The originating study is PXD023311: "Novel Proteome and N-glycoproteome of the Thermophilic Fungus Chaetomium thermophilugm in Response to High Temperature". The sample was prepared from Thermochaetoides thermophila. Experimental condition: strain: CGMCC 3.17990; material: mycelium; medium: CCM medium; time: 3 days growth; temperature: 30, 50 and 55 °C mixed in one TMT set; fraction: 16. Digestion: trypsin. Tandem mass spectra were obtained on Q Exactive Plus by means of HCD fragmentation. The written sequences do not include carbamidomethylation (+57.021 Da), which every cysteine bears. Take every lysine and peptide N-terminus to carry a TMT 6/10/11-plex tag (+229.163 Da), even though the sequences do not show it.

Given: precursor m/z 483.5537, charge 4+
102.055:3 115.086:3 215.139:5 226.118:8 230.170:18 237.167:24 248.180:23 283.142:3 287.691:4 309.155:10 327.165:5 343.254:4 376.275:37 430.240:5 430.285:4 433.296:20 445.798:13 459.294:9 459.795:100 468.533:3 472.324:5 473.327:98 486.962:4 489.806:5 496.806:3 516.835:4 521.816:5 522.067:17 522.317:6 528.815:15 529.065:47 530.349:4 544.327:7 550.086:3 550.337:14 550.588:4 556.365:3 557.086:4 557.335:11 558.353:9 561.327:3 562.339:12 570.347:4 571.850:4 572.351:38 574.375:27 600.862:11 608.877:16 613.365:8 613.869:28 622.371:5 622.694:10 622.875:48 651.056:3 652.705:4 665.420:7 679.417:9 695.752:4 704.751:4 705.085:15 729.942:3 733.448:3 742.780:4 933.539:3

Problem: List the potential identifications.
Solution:
1. ISMKPQTITPK (confident)

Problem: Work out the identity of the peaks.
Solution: 215.139 internal TI, 226.118 internal PQ, 230.170 tag ion, 237.167 y2++, 287.691 y3++, 309.155 internal PQT-H2O, 327.165 internal PQT, 343.254 b1+, 376.275 y1+, 430.285 b2+, 459.795 b4++, 473.327 y2+, 556.365 y3-H2O+, 561.327 b3+, 572.351 b6++, 574.375 y3+, 613.869 b7-H2O++, 622.875 b7++, 679.417 b8++, 729.942 b9++

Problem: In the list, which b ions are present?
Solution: b1, b2, b3, b4, b6, b7, b8 and b9.

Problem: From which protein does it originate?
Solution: Translation initiation factor RLI1 (RLI1, G0SEV9, Chaetomium thermophilum), residues 412 to 422.

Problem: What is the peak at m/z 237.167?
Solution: The ion at m/z 237.167 is y2++, corresponding to the last 2 residues (PK), charge 2+.

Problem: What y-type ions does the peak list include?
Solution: y1, y2 and y3.